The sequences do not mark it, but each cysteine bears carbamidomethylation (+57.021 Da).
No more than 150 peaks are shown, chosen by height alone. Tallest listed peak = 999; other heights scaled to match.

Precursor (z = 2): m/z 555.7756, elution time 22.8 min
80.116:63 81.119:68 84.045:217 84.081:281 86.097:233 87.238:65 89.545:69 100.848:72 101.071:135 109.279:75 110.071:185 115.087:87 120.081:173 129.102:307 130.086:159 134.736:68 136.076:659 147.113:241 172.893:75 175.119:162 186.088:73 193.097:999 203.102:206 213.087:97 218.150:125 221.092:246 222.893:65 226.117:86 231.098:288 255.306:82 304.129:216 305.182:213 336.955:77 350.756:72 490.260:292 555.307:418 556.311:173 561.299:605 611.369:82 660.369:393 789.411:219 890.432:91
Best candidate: GYTEVAGQSAK, probability 99%
Modified residues: none; Molecular formula: C47H75N13O18; Theoretical neutral mass: 1109.5353 Da; Error: +1.2 ppm; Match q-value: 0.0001; Neutral mass: 1109.537 Da; Stretches of unproven order: G1-Y2, G7-Q8
What each peak is:
84.05 → imm. E-H2O
84.08 → imm. K-NH3
101.07 → imm. Q
129.10 → y1-H2O
130.09 → y1-NH3
136.08 → imm. Y
147.11 → y1
186.09 → int. GQ
193.10 → a2
203.10 → int. TE-CO
213.09 → int. TE-H2O
218.15 → y2
221.09 → b2
231.10 → int. TE
304.13 → b3-H2O
305.18 → y3
490.26 → y5
561.30 → y6
660.37 → y7
789.41 → y8

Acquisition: The protease here was trypsin. Mass spectrometer Q Exactive, fragmentation HCD.